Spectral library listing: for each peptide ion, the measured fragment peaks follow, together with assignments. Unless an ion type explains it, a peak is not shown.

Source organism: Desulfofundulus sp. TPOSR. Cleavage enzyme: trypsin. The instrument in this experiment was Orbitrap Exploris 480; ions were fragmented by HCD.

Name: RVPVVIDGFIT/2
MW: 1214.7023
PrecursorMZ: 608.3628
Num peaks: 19
102.055 11 y1-H2O
120.066 7 y1
120.081 73 immonium F
197.129 3 internal VP
215.140 8 y2-H2O
233.151 12 y2
286.142 5 internal IDG
320.126 4 internal DGF
332.732 5 b6++
390.247 5 b7++
418.755 11 b8++
452.300 9 b4
551.366 24 b5
664.456 13 b6
746.405 9 y7-H2O
779.482 18 b7
836.503 63 b8
955.575 32 a9
983.572 100 b9
Probability correct: 0.99